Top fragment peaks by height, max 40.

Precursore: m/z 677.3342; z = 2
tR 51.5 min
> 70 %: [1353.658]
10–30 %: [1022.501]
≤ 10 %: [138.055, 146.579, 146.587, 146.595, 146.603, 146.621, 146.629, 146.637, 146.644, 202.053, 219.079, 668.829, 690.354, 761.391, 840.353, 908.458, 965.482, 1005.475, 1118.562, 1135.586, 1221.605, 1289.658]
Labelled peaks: 690.35 [y7] | 761.39 [y8 +A] | 908.46 [y9 +F] | 965.48 [y10 +G] | 1022.50 [y11 +G] | 1135.59 [y12 +I] | 219.08 [b2 +AM(+15.99)] | 1221.61 [b13] | 1005.48 [y11-NH3] | 1118.56 [y12-NH3] | 1353.66 [parent]
Best match: AM(+15.99)IGGFAGRIGSSN
Confidence: firm, 99%
Modifications: oxidation on M2
Explained intensity: 81%
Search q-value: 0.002
Neutral mass: 1352.654 Da

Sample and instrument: Organism: Homo sapiens. Recorded for this sample: run type: fraction series; strain: SK-N-MC expressing HLA-A*02:01; material: cells; health: Ewing sarcoma; treatment: untreated; extract: HLA class I peptides (bb7.2 immunoprecipitation); fraction: 9. Prep note: protease digestion skipped. Instrument used: Orbitrap Fusion.